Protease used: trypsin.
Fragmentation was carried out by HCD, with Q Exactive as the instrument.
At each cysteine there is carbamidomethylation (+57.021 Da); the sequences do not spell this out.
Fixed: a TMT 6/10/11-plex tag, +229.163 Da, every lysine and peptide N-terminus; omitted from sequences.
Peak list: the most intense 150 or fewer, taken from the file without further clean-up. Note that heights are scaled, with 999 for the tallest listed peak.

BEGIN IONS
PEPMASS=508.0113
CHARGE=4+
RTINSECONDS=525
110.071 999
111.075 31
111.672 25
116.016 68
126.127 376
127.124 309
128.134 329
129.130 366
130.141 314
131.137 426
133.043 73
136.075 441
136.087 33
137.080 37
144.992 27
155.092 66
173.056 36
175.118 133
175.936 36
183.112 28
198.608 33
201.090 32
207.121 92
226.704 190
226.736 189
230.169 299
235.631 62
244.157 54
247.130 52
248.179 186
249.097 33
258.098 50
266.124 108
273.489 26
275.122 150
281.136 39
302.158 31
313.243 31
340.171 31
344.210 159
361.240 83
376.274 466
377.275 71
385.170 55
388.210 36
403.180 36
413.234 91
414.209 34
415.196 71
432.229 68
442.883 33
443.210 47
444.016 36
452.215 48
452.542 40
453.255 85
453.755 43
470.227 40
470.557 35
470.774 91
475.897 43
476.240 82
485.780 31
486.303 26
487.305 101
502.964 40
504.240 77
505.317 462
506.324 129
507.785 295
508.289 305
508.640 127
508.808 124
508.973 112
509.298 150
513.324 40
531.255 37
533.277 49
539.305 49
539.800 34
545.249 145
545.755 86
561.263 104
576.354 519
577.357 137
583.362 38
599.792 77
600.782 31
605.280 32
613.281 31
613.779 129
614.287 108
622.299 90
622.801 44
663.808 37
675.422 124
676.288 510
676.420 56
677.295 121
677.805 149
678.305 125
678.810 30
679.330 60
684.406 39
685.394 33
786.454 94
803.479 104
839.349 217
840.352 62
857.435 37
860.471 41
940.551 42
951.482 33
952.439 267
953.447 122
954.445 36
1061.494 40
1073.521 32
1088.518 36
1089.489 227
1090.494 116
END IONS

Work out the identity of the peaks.
376.274: y1 +K; 505.317: y2 +E; 576.354: y3 +A; 675.422: y4 +V; 803.479: y5 +Q; 940.551: y6 +H; 470.774: y6++; 539.305: y7++ +H; 344.210: b1 +N; 504.240: b2 +C; 561.263: b3 +G; 676.288: b4 +D; 839.349: b5 +Y; 952.439: b6 +L; 1089.489: b7 +H; 545.249: b7++; 613.779: b8++ +H; 677.805: b9++ +Q; 452.215: b9+++; 487.305: y2-H2O; 244.157: y2-H2O++; 786.454: y5-NH3; 605.280: b8-NH3++; 476.240: a2; 533.277: a3; 1061.494: a7; 173.056: int GD; 201.090: int AE; 247.130: int HH-CO; 266.124: int HQ; 275.122: int HH; 388.210: int LHH; 403.180: int HHQ; 414.209: int YLH; 110.071: imm H; 133.043: imm C(cam); 136.075: imm Y; 230.169: whole tag; 126.127: tag reporter; 127.124: tag reporter; 128.134: tag reporter; 129.130: tag reporter; 130.141: tag reporter; 131.137: tag reporter; 111.075: imm H 13C; 137.080: imm Y 13C; 377.275: y1 13C; 452.542: b9+++ 13C; 506.324: y2 13C; 539.800: y7++ 13C; 545.755: b7++ 13C; 577.357: y3 13C; 614.287: b8++ 13C; 676.420: y4 13C; 677.295: b4 13C; 678.305: b9++ 13C; 678.810: b9++ 13C2; 840.352: b5 13C; 953.447: b6 13C; 954.445: b6 13C2; 1090.494: b7 13C

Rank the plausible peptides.
NCGDYLHHQVAEK - 99%

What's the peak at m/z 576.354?
The m/z 576.354 peak is y3, meaning the last 3 residues (AEK), charge 1+.

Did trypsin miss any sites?
No, none.

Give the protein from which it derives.
TOM1-like protein 6 (TOL6, O80910), residues 74 to 86; it is shared, with other genes numbering 3.